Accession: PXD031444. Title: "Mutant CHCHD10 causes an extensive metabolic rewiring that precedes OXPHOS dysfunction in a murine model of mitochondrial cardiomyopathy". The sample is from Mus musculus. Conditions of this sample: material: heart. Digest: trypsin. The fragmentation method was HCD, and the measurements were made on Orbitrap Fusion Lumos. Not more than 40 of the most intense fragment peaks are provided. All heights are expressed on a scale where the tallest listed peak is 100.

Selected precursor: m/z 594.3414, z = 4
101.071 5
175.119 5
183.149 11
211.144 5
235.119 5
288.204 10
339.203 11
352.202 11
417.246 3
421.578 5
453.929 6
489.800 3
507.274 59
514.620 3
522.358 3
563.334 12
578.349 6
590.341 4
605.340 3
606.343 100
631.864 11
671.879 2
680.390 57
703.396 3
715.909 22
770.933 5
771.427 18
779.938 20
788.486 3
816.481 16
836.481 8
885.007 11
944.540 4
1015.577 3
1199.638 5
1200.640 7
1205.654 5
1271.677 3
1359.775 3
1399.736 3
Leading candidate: (+304.21)-SDVPIQAPHFK(+304.21)EELR
Confidence in the match: 0.99
Next best: none in contention
Formula: C95[13C]14H174N24[15N]4O30
Theoretical neutral mass: 2373.3302 Da
Error: +2.7 ppm
Share of listed intensity explained: 91%
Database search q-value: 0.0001
Protein: Titin (Ttn, A2ASS6)
Residues: 32710-32724
Protein's organism: Mus musculus
Neutral mass: 2373.336 Da
Residues the ladder does not order: S1-D2, K11-E12
Matched peaks:
101.071 5 imm. Q
175.119 5 y1
183.149 11 int. PI-28
211.144 5 int. PI
235.119 5 int. PH
288.204 10 y2
339.203 11 int. PIQ
352.202 11 none
417.246 3 y3
421.578 5 y7^3
453.929 6 y8^3
489.800 3 y5^2
507.274 59 b2
514.620 3 none
522.358 3 none
563.334 12 y6^2
578.349 6 a3
590.341 4 y12^3
605.340 3 none
606.343 100 b3
631.864 11 y7^2
671.879 2 y8-17^2
680.390 57 y8^2
703.396 3 b4
715.909 22 y9^2
770.933 5 y10-18^2
771.427 18 y10-17^2
779.938 20 y10^2
788.486 3 a5
816.481 16 b5
836.481 8 y11^2
885.007 11 y12^2
944.540 4 b6
1015.577 3 b7
1199.638 5 none
1200.640 7 none
1205.654 5 none
1271.677 3 none
1359.775 3 y8
1399.736 3 none